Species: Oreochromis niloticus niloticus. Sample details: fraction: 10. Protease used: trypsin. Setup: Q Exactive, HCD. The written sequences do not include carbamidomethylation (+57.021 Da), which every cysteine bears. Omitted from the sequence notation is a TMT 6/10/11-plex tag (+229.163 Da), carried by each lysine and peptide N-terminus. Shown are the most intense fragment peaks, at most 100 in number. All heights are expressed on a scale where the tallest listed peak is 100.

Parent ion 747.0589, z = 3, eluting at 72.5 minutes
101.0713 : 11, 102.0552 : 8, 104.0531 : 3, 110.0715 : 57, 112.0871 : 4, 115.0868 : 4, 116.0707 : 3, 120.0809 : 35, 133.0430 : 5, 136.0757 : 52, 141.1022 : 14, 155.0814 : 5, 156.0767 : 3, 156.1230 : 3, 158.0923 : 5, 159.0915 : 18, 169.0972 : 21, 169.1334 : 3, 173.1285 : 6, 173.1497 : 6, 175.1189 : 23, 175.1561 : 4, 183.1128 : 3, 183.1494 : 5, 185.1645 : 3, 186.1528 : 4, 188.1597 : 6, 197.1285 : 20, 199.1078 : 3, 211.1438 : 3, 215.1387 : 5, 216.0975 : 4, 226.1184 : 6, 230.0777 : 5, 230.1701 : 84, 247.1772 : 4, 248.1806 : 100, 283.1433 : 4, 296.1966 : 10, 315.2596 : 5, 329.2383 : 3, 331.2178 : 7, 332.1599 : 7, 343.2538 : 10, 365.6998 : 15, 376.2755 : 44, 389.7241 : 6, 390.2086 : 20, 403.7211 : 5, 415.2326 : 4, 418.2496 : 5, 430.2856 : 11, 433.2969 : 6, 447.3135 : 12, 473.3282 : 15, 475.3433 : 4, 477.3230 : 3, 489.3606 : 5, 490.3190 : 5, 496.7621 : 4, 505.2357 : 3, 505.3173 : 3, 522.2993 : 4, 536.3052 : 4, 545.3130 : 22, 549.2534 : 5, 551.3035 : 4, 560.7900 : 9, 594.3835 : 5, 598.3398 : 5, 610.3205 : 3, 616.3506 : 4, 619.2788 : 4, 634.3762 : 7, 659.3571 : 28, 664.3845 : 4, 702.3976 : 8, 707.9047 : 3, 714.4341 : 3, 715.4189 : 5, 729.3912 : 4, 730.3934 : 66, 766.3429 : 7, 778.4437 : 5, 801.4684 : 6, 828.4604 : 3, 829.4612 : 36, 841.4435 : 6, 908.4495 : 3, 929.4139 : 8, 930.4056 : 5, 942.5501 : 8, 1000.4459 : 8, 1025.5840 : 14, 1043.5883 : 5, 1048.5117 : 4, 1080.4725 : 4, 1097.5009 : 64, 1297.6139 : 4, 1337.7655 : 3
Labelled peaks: 175.1189 y1 +R, 390.2086 y3 +SQ, 505.2357 y4 +D, 619.2788 y5 +N, 766.3429 y6 +F, 929.4139 y7 +Y, 1000.4459 y8 +A, 1097.5009 y9 +P, 549.2534 y9(2+), 1297.6139 y11 +TV, 331.2178 b1 +T, 430.2856 b2 +V, 545.3130 b3 +N(+0.98), 659.3571 b4 +N, 730.3934 b5 +A, 829.4612 b6 +V, 942.5501 b7 +I, 1043.5883 b8 +T, 158.0923 y1-NH3, 1080.4725 y9-NH3, 1025.5840 b8-H2O, 702.3976 a5, 801.4684 a6, 332.1599 internal PAY, 101.0713 imm(Q), 112.0871 imm(R-NH3), 120.0809 imm(F), 136.0757 imm(Y), 230.1701 cleaved tag
Leading candidate: TVN(+0.98)NAVITVPAYFNDSQR, firm, 98%
Elemental formula: C96[13C]4H156N25[15N]O32 | Calculated monoisotopic mass: 2238.1484 Da | Explained intensity: 48% | Bond coverage: 16 of 17 | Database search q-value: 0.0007 | Precursor neutral mass: 2238.155 Da